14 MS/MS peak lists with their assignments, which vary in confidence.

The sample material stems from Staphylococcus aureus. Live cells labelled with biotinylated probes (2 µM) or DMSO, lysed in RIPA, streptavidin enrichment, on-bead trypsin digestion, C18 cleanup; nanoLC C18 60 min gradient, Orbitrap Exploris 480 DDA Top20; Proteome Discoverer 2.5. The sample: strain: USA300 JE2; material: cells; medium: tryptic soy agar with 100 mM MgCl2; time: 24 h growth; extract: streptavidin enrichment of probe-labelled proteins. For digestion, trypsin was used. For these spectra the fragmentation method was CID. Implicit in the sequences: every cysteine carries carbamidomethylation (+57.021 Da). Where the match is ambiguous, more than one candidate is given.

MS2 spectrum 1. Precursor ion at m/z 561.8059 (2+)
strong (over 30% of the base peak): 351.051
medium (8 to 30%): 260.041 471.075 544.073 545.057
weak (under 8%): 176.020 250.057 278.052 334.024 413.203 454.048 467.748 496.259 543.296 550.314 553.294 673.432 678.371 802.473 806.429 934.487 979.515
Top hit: WHLLQQQGL
Posterior probability: 90%
Modified residues: none
Intensity explained: 5%
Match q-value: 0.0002
Residues whose order the peaks leave open: W1-L4
Ion assignments:
b4 550.314
b5 678.371
b6 806.429
b7 934.487
b7(2+) 467.748
b8(2+) 496.259
p-NH3(2+) 553.294

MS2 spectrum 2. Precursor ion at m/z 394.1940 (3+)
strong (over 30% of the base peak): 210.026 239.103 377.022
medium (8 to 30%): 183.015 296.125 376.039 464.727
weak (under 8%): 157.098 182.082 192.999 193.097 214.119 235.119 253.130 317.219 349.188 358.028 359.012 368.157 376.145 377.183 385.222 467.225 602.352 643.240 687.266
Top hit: IKPEDMVDPH
Posterior probability: 70%
Ion assignments:
y2 253.130
y3 368.157
y4 467.225
b8(2+) 464.727
y2-H2O 235.119

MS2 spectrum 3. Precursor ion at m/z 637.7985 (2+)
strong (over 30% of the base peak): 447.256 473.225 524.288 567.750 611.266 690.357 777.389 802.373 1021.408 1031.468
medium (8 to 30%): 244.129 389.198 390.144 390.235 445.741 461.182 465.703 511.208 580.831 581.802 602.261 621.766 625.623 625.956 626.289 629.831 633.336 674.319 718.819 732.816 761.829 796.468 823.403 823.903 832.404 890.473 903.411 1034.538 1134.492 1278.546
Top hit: TEELPADFQPQ
Posterior probability: 60%
Ion assignments:
y2 244.129
y7 802.373
b4 473.225
b8 903.411
b9 1031.468

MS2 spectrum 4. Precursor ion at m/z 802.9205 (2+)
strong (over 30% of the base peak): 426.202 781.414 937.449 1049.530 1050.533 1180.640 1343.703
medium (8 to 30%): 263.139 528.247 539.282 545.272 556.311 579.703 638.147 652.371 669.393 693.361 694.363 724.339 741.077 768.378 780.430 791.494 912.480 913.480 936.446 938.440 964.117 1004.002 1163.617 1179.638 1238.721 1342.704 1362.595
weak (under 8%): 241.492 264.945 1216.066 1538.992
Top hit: SNIGALIENPGIYPF
Posterior probability: 90%
Modified residues: none
Intensity explained: 44%
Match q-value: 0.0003
Residues whose order the peaks leave open: S1-L6, E8-N9, P10-G11, P14-F15
Ion assignments:
y2 263.139
y3 426.202
y4 539.282
y6 693.361
y8 936.446
y9 1049.530
b6 556.311
b7 669.393
b9 912.480
b12 1179.638
b13 1342.704
b7-NH3 652.371
b8-H2O 780.430
b8-NH3 781.414
b9 13C 913.480

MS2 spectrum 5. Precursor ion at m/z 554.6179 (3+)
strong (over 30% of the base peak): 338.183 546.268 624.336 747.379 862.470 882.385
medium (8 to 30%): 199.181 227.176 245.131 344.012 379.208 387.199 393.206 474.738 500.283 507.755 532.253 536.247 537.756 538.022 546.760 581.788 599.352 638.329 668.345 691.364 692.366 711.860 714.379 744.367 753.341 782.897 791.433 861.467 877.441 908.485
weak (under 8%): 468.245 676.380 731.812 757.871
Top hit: PAASHALHYDVLPDR
Posterior probability: 99%
Modified residues: none
Intensity explained: 35%
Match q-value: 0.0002
Residues whose order the peaks leave open: H5-L7, P13-D14
Ion assignments:
y3 387.199
y4 500.283
y5 599.352
y6 714.379
y7 877.441
y8(2+) 507.755
y11(2+) 668.345
y12(2+) 711.860
y13(2+) 747.379
y14(2+) 782.897
b8(2+) 393.206
b9(2+) 474.738
b10(2+) 532.253
b11(2+) 581.788
b12(2+) 638.329
b14(2+) 744.367

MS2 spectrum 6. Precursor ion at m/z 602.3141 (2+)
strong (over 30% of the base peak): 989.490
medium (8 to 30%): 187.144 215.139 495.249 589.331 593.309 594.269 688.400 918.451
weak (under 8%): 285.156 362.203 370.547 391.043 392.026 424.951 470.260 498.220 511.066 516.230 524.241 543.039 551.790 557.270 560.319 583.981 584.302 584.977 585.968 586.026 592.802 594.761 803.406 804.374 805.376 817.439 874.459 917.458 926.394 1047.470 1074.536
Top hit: TLN[Deamidated]GEVNISGAK
Posterior probability: 99%
Modified residues: deamidation on N3
Intensity explained: 66%
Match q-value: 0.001
Residues whose order the peaks leave open: N7-I8, S9-K12
Ion assignments:
y4 362.203
y6 589.331
y7 688.400
y8 817.439
y9 874.459
y10 989.490
y10(2+) 495.249
y11(2+) 551.790
b2 215.139
b5 516.230
b5-H2O 498.220
a2 187.144
p-H2O(2+) 593.309

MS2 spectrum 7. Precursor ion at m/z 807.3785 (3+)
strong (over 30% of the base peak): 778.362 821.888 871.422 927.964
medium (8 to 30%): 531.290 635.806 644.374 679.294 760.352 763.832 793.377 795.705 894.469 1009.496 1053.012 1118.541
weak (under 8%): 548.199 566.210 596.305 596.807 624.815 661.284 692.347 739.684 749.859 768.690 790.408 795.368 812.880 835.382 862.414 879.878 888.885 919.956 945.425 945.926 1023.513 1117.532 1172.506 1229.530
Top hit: ADESYLVGSDLGPAESYLNIER + a sodium ion in place of a proton (+21.982 Da) (site open)
Posterior probability: 90%
Ion assignments:
y4 531.290
y5 644.374
y7 894.469
y8 1023.513
y10(2+) 596.305
y11(2+) 624.815
y13(2+) 749.859
y14(2+) 793.377
y15(2+) 821.888
y16(2+) 871.422
y17(2+) 927.964
y18(2+) 1009.496
y19(2+) 1053.012
y20(2+) 1117.532
b5 566.210
b6 679.294
b7 778.362
b8 835.382
b11 1172.506
b12 1229.530
y6-NH3 790.408
y15-H2O(2+) 812.880
y16-H2O(2+) 862.414
b5-H2O 548.199
b6-H2O 661.284
b7-H2O 760.352
y10(2+) 13C 596.807

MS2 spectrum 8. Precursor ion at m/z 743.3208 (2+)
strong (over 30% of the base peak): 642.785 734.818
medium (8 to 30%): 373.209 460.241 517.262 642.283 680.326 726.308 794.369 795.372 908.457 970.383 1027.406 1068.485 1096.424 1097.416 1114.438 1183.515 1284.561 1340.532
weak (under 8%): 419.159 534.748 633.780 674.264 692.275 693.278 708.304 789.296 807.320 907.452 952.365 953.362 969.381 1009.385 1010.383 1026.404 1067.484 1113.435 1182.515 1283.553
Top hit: AMTDCLNYGSPEK
Posterior probability: 99%
Modified residues: only the fixed ones
Intensity explained: 33%
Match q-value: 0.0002
Residues whose order the peaks leave open: A1-M2, P11-K13
Ion assignments:
y3 373.209
y4 460.241
y5 517.262
y6 680.326
y7 794.369
y8 907.452
y9 1067.484
y10 1182.515
y11 1283.553
y11(2+) 642.283
b4 419.159
b6 692.275
b8 969.381
b9 1026.404
b10 1113.435
b6-H2O 674.264
b7-NH3 789.296
b9-NH3 1009.385

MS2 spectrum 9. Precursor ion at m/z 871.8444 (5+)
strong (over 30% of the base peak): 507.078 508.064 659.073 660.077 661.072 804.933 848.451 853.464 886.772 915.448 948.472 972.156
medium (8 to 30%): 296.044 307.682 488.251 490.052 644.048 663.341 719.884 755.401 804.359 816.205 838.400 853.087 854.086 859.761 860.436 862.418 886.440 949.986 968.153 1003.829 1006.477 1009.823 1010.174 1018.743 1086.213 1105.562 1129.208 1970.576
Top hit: RLEIEEAQAGDLIAVSGMEDINVGETVTPHDHQEALPVLR with an M+3 precursor
Posterior probability: 45%
Ion assignments:
y17(2+) 949.986
y24(3+) 886.440
y25(3+) 915.448
y26(3+) 948.472
y27(3+) 972.156
b12(2+) 663.341
b13(2+) 719.884
b14(2+) 755.401
b15(2+) 804.933
b16(2+) 848.451
y24(3+) 13C 886.772

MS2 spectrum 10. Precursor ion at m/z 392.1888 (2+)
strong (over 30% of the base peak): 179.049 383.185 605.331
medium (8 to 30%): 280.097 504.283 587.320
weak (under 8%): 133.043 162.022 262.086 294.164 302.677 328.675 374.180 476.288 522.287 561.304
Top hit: unassigned

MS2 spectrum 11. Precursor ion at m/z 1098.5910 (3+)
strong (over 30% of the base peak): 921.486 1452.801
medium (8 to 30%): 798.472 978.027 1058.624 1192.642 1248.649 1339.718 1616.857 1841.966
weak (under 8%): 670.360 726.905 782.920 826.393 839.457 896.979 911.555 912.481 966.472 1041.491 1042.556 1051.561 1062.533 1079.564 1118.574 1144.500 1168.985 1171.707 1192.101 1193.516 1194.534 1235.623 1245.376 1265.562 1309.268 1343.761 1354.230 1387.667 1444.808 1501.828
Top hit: YHQVGQGPVLIFIPGAN[Deamidated]GTGDIFLPLAEQLK
Posterior probability: 90%
Modified residues: deamidation on N17
Intensity explained: 89%
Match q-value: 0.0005
Residues whose order the peaks leave open: Y1-V9, P14-A16, G20-D21, P25-K31
Ion assignments:
y7 798.472
y8 911.555
y9 1058.624
y10 1171.707
y12 1343.761
y13 1444.808
y14 1501.828
y15 1616.857
y18 1841.966
y18(2+) 921.486
y19(2+) 978.027
y20(2+) 1051.561
b9 966.472
b10 1079.564
b11 1192.642
b12 1339.718
b12(2+) 670.360
b13 1452.801
b13(2+) 726.905
b16(2+) 839.457
b17(2+) 896.979
b22(2+) 1118.574
b23(2+) 1192.101
b24(2+) 1248.649
y18-H2O(2+) 912.481
y20-H2O(2+) 1042.556
b10-NH3 1062.533

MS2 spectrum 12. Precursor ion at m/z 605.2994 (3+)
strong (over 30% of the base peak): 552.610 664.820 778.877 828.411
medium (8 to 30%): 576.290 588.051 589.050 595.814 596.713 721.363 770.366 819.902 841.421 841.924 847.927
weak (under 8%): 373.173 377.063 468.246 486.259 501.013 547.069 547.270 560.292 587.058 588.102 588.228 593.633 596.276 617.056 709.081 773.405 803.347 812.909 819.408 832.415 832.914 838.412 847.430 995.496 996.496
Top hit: SAVDLPIHLHTHDTSGN
Posterior probability: 90%
Modified residues: none
Intensity explained: 72%
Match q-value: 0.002
Residues whose order the peaks leave open: P6-S15
Ion assignments:
y12(2+) 664.820
y13(2+) 721.363
y14(2+) 778.877
y15(2+) 828.411
y15(3+) 552.610
y16(3+) 576.290
b4 373.173
b5 486.259
b15(2+) 812.909
b16(2+) 841.421
y14-NH3(2+) 770.366
y15-H2O(2+) 819.408
y15-NH3(2+) 819.902
b5-H2O 468.246
b16-H2O(2+) 832.415
b16-H2O(2+) 13C 832.914
b16(2+) 13C 841.924

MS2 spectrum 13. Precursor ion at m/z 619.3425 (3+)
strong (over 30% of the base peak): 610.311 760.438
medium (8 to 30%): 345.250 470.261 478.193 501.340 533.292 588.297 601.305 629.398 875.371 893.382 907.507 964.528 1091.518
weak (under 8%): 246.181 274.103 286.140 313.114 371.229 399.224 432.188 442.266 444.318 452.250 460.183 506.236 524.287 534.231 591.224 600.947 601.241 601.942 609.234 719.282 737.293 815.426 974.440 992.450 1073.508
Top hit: IILIDKDDVDITNVNR
Posterior probability: 60%
Ion assignments:
y14(2+) 815.426

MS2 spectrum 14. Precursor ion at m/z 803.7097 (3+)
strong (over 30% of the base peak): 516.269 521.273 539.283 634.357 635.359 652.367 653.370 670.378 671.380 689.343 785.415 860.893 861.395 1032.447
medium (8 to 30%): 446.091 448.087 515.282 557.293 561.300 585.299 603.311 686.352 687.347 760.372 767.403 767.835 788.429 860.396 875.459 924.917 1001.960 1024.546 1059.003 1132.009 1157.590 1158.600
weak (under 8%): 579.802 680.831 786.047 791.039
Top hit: TEIYQHEMPGGQYSNLSQQAK
Posterior probability: 85%
Modified residues: none
Intensity explained: 24%
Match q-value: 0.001
Residues whose order the peaks leave open: T1-M8, P9-Y13, N15-L16, S17-A20
Ion assignments:
y5 561.300
y7 788.429
y8 875.459
y13(2+) 689.343
b8 1032.447
b13(2+) 767.835
b16(2+) 924.917
b20(2+) 1132.009
y13-NH3(2+) 680.831